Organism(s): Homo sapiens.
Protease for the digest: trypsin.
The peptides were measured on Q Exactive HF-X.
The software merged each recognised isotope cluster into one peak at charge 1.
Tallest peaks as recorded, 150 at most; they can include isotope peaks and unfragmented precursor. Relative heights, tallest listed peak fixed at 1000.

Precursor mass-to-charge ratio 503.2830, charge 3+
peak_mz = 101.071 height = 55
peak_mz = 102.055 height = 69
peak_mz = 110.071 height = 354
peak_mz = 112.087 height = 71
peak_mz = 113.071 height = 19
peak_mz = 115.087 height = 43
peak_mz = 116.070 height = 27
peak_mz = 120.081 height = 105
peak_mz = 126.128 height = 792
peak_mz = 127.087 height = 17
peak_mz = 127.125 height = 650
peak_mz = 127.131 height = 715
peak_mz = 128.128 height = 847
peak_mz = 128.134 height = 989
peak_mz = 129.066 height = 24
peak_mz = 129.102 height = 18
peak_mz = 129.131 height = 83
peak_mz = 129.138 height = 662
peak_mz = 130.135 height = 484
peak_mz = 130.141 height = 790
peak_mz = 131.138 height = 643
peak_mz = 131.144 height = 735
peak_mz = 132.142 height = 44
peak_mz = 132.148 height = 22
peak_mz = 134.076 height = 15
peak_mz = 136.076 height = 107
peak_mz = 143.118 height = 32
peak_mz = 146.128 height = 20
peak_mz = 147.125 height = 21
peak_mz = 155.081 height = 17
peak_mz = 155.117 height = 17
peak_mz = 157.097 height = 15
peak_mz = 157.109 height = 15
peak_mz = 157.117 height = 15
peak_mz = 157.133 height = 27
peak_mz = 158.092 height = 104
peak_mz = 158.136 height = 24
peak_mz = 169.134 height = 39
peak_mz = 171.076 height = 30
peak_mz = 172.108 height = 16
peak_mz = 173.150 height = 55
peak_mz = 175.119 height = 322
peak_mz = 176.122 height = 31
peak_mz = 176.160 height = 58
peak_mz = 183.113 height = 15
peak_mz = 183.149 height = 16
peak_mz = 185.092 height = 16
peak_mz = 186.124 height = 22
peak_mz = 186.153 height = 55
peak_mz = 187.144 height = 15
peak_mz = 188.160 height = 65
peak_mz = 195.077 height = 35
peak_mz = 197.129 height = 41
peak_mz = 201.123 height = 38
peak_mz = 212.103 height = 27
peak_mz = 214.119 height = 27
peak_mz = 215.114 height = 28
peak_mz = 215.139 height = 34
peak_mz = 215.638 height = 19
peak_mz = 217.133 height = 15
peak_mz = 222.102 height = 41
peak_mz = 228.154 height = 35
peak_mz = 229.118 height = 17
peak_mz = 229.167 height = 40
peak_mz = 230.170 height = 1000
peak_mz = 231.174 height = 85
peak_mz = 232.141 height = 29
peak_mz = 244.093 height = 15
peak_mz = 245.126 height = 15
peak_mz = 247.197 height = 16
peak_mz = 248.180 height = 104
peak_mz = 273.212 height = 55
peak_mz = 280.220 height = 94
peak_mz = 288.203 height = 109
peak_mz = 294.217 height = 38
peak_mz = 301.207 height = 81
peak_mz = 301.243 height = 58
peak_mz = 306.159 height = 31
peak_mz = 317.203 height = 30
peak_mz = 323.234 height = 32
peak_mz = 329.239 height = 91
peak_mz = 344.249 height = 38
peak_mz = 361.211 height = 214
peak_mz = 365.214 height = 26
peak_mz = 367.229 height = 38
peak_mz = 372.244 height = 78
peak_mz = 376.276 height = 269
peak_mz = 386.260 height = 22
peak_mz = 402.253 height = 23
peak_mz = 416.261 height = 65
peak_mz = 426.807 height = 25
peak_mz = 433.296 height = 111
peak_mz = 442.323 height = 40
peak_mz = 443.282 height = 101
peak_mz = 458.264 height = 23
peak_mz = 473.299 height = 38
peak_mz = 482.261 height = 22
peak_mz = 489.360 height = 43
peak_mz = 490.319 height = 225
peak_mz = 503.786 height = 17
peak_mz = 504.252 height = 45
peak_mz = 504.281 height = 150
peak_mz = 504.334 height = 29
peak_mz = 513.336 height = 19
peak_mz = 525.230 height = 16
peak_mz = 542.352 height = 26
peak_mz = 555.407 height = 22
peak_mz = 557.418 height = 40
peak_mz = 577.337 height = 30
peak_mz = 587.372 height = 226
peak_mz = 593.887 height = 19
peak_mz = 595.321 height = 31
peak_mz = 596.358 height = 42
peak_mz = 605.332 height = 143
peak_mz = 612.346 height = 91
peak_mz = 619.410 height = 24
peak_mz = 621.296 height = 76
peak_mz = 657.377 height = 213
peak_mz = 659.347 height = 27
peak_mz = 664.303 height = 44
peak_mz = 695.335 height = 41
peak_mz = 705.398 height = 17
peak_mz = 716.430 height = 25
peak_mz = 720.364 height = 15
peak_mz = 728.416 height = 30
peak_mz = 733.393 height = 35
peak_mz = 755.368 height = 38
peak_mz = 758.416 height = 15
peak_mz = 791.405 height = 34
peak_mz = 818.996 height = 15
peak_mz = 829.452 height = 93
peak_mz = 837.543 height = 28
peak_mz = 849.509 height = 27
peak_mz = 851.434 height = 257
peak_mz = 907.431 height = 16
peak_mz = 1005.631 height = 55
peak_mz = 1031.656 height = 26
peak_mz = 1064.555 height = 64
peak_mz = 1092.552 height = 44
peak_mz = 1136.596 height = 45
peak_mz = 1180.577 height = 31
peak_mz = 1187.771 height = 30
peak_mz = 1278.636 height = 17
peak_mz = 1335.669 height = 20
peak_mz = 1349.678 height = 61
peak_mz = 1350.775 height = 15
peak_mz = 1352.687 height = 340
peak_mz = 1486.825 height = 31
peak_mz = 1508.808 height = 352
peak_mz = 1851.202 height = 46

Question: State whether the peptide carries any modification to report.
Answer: Yes (a TMT 6/10/11-plex tag on the N-terminus and a TMT 6/10/11-plex tag on K10).

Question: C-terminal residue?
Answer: That is lysine (K).

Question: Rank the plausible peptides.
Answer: (tmt)-MPFQTSPGGK(tmt)
Probability correct: 0.99

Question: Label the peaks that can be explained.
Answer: 376.276: y1, 433.296: y2, 490.319: y3, 587.372: y4, 361.211: b1, 458.264: b2, 605.332: b3, 733.393: b4, 657.377: y5-17, 577.337: a3, 705.398: a4, 212.103: int. PGG, 101.071: imm Q, 120.081: imm F, 230.170: intact tag, 126.128: reporter, 127.125: reporter, 127.131: reporter, 128.128: reporter, 128.134: reporter, 129.131: reporter, 129.138: reporter, 130.135: reporter, 130.141: reporter, 131.138: reporter, 131.144: reporter, 132.142: reporter M+1, 132.148: reporter M+1, 231.174: intact tag M+1

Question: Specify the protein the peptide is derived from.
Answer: Methyl-CpG-binding protein 2 (MECP2, P51608), residues 224 to 233.